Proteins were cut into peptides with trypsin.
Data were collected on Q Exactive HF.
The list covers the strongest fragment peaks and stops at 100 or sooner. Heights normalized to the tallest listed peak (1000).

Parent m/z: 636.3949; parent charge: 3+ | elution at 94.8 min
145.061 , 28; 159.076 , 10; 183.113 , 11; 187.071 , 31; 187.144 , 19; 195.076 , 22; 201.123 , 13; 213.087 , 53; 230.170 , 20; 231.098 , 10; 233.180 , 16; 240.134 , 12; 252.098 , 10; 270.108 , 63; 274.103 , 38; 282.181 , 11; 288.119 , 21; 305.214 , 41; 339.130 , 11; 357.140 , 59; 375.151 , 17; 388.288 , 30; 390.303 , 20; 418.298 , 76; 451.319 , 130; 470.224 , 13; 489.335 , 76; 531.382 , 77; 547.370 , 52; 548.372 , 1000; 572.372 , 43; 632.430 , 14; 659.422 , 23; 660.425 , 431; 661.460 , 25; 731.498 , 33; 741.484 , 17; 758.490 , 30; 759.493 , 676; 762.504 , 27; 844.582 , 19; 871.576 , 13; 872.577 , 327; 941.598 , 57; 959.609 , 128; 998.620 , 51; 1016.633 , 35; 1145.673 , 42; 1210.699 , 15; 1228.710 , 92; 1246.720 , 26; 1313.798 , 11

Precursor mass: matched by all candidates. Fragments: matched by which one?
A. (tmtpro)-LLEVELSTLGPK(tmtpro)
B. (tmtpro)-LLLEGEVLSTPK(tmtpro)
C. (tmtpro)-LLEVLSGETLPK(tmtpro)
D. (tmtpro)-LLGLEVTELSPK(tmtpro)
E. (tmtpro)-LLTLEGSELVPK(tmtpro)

Option C: (tmtpro)-LLEVLSGETLPK(tmtpro). Matched b and y ions stand at 6 for A, 4 for B, 13 for C, 4 for D and 5 for E.

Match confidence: confident
Annotation: 145.061: internal SG | 159.076: internal GE-CO | 183.113: internal LS-H2O | 187.071: internal GE | 201.123: internal LS | 213.087: internal ET-H2O | 231.098: internal ET | 270.108: internal GET-H2O | 274.103: internal SGE | 288.119: internal GET | 305.214: tag ion | 375.151: internal SGET | 390.303: a1 | 418.298: b1 | 451.319: y1 | 531.382: b2 | 548.372: y2 | 632.430: a3 | 660.425: b3 | 661.460: y3 | 731.498: a4 | 741.484: b4-H2O | 759.493: b4 | 762.504: y4 | 844.582: a5 | 872.577: b5 | 941.598: b6-H2O | 959.609: b6 | 998.620: b7-H2O | 1016.633: b7 | 1145.673: b8 | 1228.710: b9-H2O | 1246.720: b9